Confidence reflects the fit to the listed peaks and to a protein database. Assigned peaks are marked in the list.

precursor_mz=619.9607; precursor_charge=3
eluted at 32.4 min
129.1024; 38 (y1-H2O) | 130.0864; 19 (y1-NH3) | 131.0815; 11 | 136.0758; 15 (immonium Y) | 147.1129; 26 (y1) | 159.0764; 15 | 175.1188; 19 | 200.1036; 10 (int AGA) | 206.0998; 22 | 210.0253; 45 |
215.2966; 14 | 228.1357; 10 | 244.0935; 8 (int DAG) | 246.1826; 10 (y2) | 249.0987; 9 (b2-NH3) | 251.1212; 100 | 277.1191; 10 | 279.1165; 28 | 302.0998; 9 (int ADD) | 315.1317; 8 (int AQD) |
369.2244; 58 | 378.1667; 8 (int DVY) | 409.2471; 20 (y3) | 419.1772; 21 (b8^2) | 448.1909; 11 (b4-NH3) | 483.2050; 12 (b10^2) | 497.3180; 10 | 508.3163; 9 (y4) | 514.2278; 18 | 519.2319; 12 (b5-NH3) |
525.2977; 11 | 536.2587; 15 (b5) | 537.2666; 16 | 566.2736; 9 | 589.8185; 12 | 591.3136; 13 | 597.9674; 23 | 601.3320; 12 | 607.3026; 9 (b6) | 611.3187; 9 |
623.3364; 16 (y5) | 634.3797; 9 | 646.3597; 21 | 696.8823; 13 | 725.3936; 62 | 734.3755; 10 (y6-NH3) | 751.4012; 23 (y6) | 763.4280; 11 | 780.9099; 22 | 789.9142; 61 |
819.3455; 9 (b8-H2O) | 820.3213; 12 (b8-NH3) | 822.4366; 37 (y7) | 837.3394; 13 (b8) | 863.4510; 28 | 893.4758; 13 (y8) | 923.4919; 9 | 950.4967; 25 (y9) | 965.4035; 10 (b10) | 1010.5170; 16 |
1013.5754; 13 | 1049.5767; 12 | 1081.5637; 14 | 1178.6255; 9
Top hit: QHQAAADDAGAAQDVYVK [high, 99%]
Modified residues: none
Chemical formula: C78H120N24O29
Share of listed intensity explained: 36%
Backbone bonds with an ion: 12 of 17
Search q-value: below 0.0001
Protein match: AAA+ ATPase domain-containing protein (Esi_0079_0040, D7G6R8)
Taxon: Ectocarpus siliculosus
Apparently also in the isolation window: MFEGTLESAKEHKPPR (3+), giving y1 175.12, b2 279.12, y3 369.22, y4 497.32, y5 634.38, y6 763.43, y10 1178.63

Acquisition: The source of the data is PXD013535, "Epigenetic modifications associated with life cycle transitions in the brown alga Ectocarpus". Sample organism: Ectocarpus siliculosus. Sample conditions: strain: Ec32; material: histones from isolated nuclei; extract: acid-extracted histones, SDS-PAGE gel band, protease digest. The digesting enzyme was trypsin. Fragment spectra were generated by HCD and measured on Q Exactive HF-X.